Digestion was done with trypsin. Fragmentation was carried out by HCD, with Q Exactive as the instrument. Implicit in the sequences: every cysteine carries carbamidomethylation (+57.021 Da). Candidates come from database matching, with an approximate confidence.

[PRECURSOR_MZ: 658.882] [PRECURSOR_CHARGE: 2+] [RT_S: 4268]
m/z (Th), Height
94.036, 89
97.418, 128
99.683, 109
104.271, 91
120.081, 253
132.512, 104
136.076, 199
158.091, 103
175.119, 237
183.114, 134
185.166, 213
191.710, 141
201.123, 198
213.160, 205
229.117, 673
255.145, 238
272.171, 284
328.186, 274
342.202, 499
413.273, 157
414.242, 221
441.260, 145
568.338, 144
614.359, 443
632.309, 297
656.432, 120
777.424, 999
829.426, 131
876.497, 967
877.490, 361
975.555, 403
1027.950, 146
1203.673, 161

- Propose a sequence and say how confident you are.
  IDLVVYSLAAPR (firm)

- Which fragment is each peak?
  [(777.424, "y7"), (876.497, "y8"), (229.117, "b2"), (342.202, "b3"), (614.359, "y6"), (975.555, "y9"), (272.171, "y2"), (328.186, "internal DLV"), (255.145, "y2-17"), (175.119, "y1"), (414.242, "y4"), (185.166, "internal LV-28"), (213.160, "internal LV"), (136.076, "imm. Y"), (201.123, "a2"), (1203.673, "y11"), (158.091, "y1-17")]

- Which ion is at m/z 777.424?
  m/z 777.424 is labelled y7, which refers to the last 7 residues (YSLAAPR), charge 1+.

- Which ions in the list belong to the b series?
  b2 and b3.

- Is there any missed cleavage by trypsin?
  No missed sites.

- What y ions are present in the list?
  y1, y2, y4, y6, y7, y8, y9 and y11.